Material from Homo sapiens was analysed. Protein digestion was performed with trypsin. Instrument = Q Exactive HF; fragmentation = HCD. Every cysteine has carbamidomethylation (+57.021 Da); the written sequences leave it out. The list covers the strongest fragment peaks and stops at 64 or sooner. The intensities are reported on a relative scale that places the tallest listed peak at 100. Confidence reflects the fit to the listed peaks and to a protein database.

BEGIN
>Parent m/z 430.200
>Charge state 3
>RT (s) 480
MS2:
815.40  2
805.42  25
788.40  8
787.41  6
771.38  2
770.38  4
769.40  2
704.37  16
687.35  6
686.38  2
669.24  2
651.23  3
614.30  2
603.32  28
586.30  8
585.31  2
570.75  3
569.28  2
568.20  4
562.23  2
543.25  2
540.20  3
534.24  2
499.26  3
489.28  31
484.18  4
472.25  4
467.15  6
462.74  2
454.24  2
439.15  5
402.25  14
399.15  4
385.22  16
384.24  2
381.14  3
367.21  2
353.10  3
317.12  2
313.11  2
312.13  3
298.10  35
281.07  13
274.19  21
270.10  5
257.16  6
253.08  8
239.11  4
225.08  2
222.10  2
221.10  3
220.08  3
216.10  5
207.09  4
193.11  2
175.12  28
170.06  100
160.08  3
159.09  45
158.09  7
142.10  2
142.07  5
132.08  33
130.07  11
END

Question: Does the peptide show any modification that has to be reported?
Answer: No, nothing to report.

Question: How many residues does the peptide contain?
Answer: A total of 10 residues.

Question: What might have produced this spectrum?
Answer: WCHTTNSQVR
Confidence in the match: 99%

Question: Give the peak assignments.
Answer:
- 158.09: y1-NH3+
- 159.09: Imm-W
- 175.12: y1+
- 193.11: y3-NH3++
- 216.10: internal-TN
- 221.10: internal-HT-H2O
- 239.11: internal-HT
- 257.16: y2-NH3+
- 270.10: internal-CH-CO
- 274.19: y2+
- 298.10: internal-CH
- 381.14: internal-CHT-H2O
- 384.24: y3-H2O+
- 385.22: y3-NH3+
- 399.15: internal-CHT
- 402.25: y3+
- 462.74: y8-H2O++
- 472.25: y4-NH3+
- 484.18: b3+
- 489.28: y4+
- 543.25: y9-NH3++
- 585.31: y5-H2O+
- 586.30: y5-NH3+
- 603.32: y5+
- 687.35: y6-NH3+
- 704.37: y6+
- 787.41: y7-H2O+
- 788.40: y7-NH3+
- 805.42: y7+

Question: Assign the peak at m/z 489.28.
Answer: The ion observed at m/z 489.28 is y4+. It represents the last 4 residues (SQVR), charge 1+.